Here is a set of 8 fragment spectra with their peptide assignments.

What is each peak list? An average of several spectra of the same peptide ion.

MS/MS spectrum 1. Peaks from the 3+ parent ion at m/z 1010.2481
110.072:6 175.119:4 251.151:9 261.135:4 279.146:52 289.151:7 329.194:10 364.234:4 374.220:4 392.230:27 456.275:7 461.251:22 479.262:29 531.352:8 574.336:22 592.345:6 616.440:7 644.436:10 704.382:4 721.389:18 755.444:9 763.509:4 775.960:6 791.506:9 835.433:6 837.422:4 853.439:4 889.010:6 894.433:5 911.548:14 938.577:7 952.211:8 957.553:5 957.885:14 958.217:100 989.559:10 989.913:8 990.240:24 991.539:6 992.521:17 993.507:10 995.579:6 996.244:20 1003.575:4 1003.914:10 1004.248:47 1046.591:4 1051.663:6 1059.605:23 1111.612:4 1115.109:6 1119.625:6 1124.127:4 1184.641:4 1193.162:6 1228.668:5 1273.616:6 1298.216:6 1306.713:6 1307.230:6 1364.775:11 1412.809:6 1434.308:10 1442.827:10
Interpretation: [+144.1021]-K[+144.1021]NLFFIGATNRPELLDEALLRPGR (0.99)
Labelled peaks: 1004.248 is parent-H2O 3+, 1059.605 is b16 2+, 911.548 is y8, 1364.775 is y12-NH3, 329.194 is y3, 644.436 is b3, 989.559 is y18 2+, 791.506 is b4, 531.352 is b2, 616.440 is a3, 456.275 is y8 2+, 938.577 is b5, 1193.162 is y21 2+, 889.010 is b13 2+, 1306.713 is y23 2+, 1119.625 is y20 2+, 775.960 is b11 2+, 1307.230 is y23 2+ isotope, 1051.663 is b6, 1298.216 is y23-NH3 2+, 1115.109 is b17-H2O 2+, 175.119 is y1, 1124.127 is b17 2+, 1184.641 is y21-NH3 2+, 763.509 is a4

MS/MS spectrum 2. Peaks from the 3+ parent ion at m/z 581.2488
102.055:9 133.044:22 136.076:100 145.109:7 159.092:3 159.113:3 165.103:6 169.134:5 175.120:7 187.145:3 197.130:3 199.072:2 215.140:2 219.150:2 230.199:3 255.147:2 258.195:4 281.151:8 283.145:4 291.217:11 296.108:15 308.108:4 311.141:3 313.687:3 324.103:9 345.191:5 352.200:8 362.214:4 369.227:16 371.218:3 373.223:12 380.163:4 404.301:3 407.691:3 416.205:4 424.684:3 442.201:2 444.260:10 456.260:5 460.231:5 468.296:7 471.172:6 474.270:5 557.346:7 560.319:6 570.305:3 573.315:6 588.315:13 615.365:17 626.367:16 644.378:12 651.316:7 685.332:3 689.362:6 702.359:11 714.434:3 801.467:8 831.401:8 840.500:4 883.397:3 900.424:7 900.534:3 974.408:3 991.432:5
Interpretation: [+144.1021]-LDTNNEC[+57.0215]YFC[+57.0215]YV (0.99)
Labelled peaks: 136.076 is Y immonium, 133.044 is C(cam) immonium, 588.315 is b4, 373.223 is b2, 702.359 is b5, 102.055 is E immonium, 831.401 is b6, 281.151 is y2, 145.109 is whole tag, 471.172 is internal-C[+57.0215]YF, 560.319 is a4, 991.432 is b7, 474.270 is b3, 456.260 is b3-H2O, 258.195 is b1, 685.332 is b5-NH3, 974.408 is b7-NH3, 570.305 is b4-H2O, 230.199 is a1

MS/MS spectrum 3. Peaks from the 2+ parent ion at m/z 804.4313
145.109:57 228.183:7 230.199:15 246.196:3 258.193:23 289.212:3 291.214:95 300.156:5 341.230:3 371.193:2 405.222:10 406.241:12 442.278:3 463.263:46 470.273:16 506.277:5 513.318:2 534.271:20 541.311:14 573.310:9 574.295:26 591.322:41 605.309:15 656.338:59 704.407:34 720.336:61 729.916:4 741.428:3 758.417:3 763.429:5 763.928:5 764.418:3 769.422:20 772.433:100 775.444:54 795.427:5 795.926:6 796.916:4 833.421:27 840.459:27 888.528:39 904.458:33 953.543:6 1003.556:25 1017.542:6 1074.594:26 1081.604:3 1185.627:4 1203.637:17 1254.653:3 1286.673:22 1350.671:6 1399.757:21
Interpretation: [+144.1021]-LM[+15.9949]EADIAIQGDK[+144.1021] (0.99)
Labelled peaks: 772.433 is parent-CH4SO 2+, 291.214 is y1, 720.336 is b5, 656.338 is b5-CH4SO, 145.109 is whole tag, 775.444 is y6, 463.263 is y3, 591.322 is y4, 888.528 is y7, 704.407 is y5, 904.458 is b7, 840.459 is b7-CH4SO, 833.421 is b6, 574.295 is y4-NH3, 1074.594 is y9, 1003.556 is y8, 258.193 is b1, 1286.673 is y11-CH4SO, 534.271 is b3, 769.422 is b6-CH4SO, 1203.637 is y10, 470.273 is b3-CH4SO, 605.309 is b4, 230.199 is a1, 541.311 is b4-CH4SO, 406.241 is y2, 573.310 is y4-H2O, 953.543 is b8-CH4SO, 1017.542 is b8, 795.926 is parent-NH3 2+, 1350.671 is y11, 300.156 is internal-ADI, 795.427 is parent-H2O 2+, 506.277 is a3, 341.230 is b2-CH4SO, 1081.604 is b9-CH4SO, 758.417 is y6-NH3, 371.193 is internal-ADIA

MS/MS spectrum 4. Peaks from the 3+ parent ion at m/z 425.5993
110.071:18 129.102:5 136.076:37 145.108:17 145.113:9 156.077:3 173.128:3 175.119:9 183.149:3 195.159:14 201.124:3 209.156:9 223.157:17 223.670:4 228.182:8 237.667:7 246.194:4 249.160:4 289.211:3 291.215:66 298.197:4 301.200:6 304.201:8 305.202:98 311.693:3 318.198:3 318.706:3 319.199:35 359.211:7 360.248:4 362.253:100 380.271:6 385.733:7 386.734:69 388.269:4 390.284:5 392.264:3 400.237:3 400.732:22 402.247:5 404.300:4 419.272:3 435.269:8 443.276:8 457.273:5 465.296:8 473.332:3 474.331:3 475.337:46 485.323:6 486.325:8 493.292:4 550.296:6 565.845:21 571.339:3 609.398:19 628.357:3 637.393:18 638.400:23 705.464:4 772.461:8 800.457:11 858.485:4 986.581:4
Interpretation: [+144.1021]-K[+144.1021]GYYLAK[+144.1021] (0.99)
Labelled peaks: 362.253 is y2, 291.215 is y1, 475.337 is y3, 136.076 is Y immonium, 319.199 is b3 2+, 638.400 is y4, 400.732 is b4 2+, 609.398 is a3, 637.393 is b3, 145.108 is whole tag, 800.457 is b4, 209.156 is b1 2+, 772.461 is a4, 237.667 is b2 2+, 457.273 is b5 2+, 858.485 is y6, 474.331 is b2

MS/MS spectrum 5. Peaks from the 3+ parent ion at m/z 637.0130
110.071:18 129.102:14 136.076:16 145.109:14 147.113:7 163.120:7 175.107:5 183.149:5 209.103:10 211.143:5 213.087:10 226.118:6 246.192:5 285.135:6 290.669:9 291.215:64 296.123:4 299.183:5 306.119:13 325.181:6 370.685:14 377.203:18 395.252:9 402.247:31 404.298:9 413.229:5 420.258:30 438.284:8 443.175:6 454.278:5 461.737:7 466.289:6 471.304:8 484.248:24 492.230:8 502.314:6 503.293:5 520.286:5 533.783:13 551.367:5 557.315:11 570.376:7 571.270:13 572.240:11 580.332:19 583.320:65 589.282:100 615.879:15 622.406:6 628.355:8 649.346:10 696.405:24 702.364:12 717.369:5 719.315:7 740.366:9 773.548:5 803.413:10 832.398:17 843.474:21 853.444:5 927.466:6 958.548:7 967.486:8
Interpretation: [+144.1021]-IHANC[+57.0215]LNVFLYEK[+144.1021] (0.99)
Labelled peaks: 583.320 is y3, 291.215 is y1, 402.247 is y2-H2O, 420.258 is y2, 696.405 is y4, 484.248 is b7 2+, 843.474 is y5, 580.332 is b4, 110.071 is H immonium, 136.076 is Y immonium, 145.109 is whole tag, 370.685 is b5 2+, 533.783 is b8 2+, 209.103 is internal-HA, 290.669 is b4 2+, 740.366 is b5, 395.252 is b2, 967.486 is b7, 466.289 is b3, 520.286 is y7-NH3 2+, 853.444 is b6

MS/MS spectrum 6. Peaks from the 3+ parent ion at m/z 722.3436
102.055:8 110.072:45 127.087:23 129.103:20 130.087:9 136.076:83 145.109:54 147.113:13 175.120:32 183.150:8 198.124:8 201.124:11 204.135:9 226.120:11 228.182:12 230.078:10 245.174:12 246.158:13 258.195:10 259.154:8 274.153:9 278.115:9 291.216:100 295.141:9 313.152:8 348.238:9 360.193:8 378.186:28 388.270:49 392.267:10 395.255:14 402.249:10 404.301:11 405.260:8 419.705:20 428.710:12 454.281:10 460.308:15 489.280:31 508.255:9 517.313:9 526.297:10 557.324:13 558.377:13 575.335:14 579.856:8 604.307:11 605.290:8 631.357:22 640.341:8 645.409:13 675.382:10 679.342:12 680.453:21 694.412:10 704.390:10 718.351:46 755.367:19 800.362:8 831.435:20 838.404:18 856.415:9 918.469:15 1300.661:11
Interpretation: [+144.1021]-IHMNDTYNNSINDNSLR (0.99)
Labelled peaks: 136.076 is Y immonium, 145.109 is whole tag, 718.351 is y6, 110.072 is H immonium, 175.120 is y1, 489.280 is y4, 378.186 is b5 2+, 419.705 is b6-H2O 2+, 831.435 is y7, 755.367 is b5, 838.404 is b6-H2O, 918.469 is y8, 395.255 is b2, 428.710 is b6 2+, 604.307 is y5, 201.124 is internal-SI, 526.297 is b3, 258.195 is b1, 230.078 is internal-ND, 278.115 is internal-YN, 856.415 is b6, 640.341 is b4

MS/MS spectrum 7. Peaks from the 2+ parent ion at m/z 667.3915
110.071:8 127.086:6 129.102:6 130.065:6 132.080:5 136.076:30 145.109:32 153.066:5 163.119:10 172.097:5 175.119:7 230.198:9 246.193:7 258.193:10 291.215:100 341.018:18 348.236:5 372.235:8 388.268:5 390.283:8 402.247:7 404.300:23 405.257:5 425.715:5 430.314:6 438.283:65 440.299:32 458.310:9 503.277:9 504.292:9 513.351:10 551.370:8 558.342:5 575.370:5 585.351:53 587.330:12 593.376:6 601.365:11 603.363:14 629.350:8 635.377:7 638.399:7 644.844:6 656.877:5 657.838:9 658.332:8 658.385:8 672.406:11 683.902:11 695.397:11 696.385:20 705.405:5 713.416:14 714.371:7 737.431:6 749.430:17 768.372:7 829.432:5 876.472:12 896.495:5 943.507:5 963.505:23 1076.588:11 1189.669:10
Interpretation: [+144.1021]-LLSYQFFK[+144.1021] (0.99)
Labelled peaks: 291.215 is y1, 438.283 is y2, 585.351 is y3, 440.299 is b3-H2O, 145.109 is whole tag, 136.076 is Y immonium, 963.505 is y6, 696.385 is y4-NH3, 749.430 is b5, 603.363 is b4-H2O, 713.416 is y4, 876.472 is y5, 1076.588 is y7, 695.397 is y4-H2O, 258.193 is b1, 230.198 is a1, 458.310 is b3, 658.385 is parent-H2O 2+, 430.314 is a3, 896.495 is b6

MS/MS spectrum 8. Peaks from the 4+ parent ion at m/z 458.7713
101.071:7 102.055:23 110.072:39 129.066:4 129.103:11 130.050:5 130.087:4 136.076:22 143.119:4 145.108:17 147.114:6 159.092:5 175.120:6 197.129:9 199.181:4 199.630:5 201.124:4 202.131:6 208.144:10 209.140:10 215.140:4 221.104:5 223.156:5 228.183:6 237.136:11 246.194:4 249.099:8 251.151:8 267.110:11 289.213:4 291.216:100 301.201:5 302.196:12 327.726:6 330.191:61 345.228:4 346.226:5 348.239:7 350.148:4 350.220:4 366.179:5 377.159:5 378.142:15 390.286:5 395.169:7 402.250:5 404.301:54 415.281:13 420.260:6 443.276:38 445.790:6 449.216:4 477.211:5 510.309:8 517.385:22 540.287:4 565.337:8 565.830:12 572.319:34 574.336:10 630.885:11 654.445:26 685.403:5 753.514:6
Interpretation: [+144.1021]-GQIEIQEHVHLIK[+144.1021] (0.99)
Labelled peaks: 291.216 is y1, 330.191 is b2, 404.301 is y2, 110.072 is H immonium, 443.276 is b3, 572.319 is b4, 654.445 is y4, 102.055 is E immonium, 517.385 is y3, 145.108 is whole tag, 415.281 is a3, 565.830 is y8-NH3 2+, 302.196 is a2, 237.136 is internal-HV, 267.110 is internal-EH, 630.885 is y9 2+, 574.336 is y8 2+, 209.140 is internal-HV-CO, 249.099 is internal-EH-H2O, 510.309 is y7 2+, 565.337 is y8-H2O 2+, 251.151 is internal-HL, 101.071 is Q immonium, 395.169 is internal-QEH, 445.790 is y6 2+, 753.514 is y5, 327.726 is y4 2+, 202.131 is b1, 377.159 is internal-QEH-H2O, 366.179 is internal-EHV, 223.156 is internal-HL-CO, 685.403 is b5, 350.220 is internal-VHL, 540.287 is b8 2+

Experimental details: Sample from Plasmodium falciparum. For these spectra the fragmentation method was HCD.